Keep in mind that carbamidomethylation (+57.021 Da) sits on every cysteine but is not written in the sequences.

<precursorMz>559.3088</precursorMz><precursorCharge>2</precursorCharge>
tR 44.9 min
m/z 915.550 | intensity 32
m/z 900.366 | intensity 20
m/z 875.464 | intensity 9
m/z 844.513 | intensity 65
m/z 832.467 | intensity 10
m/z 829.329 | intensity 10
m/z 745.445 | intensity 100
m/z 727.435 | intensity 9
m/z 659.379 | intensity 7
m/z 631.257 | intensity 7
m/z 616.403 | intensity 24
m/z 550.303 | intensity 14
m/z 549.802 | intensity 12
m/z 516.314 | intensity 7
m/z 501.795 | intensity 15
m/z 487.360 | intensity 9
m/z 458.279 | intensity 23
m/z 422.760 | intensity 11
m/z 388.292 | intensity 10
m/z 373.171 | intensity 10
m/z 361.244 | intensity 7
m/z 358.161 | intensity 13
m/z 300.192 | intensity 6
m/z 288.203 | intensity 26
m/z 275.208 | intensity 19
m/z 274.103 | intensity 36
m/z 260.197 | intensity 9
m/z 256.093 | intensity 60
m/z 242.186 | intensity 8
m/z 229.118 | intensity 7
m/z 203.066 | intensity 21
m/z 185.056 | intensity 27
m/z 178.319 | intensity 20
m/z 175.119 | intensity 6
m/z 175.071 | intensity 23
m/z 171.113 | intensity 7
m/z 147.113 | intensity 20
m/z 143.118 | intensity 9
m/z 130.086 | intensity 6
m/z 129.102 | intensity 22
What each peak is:
129.10 y1-H2O
130.09 y1-NH3
143.12 internal AV-CO
147.11 y1
171.11 internal AV
175.07 a2
185.06 b2-H2O
203.07 b2
229.12 internal VE
242.19 internal IK
256.09 b3-H2O
274.10 b3
275.21 y2
300.19 y5-NH3 2+
358.16 internal VEE
373.17 b4
388.29 y3
422.76 y7 2+
458.28 y8 2+
487.36 y4
501.80 y9 2+
550.30 parent-H2O 2+
616.40 y5
631.26 b6
727.44 y6-H2O
745.45 y6
844.51 y7
915.55 y8
Proposed sequence: DSAVEEVIKK
Match probability: 99%
Competing matches: none
Modifications: none | Formula: C48H84N12O18 | Calculated mass: 1116.6027 Da | Precursor error: +0.4 ppm | Share of listed intensity explained: 81% | Bond coverage: 9 of 9 | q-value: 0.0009 | Order taken from the database: none

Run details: Sample details: organism: Homo sapiens; method: Orbitrap Fusion Lumos, trypsin digest, EThcD. The protease used was trypsin. Which fragmentation method? HCD.